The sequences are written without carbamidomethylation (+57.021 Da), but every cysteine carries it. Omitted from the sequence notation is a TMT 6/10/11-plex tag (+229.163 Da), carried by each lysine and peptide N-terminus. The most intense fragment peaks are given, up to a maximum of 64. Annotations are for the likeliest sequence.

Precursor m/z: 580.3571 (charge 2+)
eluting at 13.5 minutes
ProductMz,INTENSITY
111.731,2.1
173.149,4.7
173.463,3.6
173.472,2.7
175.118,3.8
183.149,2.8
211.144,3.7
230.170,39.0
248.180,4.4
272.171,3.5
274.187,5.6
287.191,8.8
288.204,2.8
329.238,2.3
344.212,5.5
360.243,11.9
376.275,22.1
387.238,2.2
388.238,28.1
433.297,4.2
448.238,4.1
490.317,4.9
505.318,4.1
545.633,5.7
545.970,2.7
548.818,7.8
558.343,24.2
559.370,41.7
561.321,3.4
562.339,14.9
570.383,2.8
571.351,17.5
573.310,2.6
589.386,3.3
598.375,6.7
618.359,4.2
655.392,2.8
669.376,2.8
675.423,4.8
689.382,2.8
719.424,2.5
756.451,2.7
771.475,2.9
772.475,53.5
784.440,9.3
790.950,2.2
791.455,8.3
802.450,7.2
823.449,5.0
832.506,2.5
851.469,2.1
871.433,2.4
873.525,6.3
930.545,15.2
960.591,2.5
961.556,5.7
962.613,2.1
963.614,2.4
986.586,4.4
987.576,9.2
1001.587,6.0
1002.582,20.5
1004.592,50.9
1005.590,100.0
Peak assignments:
230.170,intact tag
287.191,b1
360.243,a2
376.275,y1
388.238,b2
505.318,y2
562.339,y3
570.383,a4
571.351,precursor-H2O++
598.375,b4
655.392,b5
675.423,y4
772.475,y5
784.440,b6
873.525,y6
Candidates: {"GTPLGEK": "99%"}
Molecular formula: C46[13C]8H92N10[15N]2O15 | Precursor mass error: -1.5 ppm | Backbone bonds with an ion: 6 of 6 | Measured neutral mass: 1158.700 Da | Residues the ladder does not order: none

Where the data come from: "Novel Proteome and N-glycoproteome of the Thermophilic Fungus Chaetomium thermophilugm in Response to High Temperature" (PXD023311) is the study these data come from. organism=Thermochaetoides thermophila. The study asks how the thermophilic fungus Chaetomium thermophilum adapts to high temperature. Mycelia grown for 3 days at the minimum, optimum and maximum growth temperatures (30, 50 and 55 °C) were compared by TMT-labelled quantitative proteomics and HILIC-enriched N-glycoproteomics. Conditions of this sample: strain: CGMCC 3.17990; material: mycelium; medium: CCM medium; time: 3 days growth; temperature: 30, 50 and 55 °C mixed in one TMT set; fraction: 2. The peptides come from proteins digested with trypsin. Spectra were recorded on Q Exactive Plus using HCD fragmentation.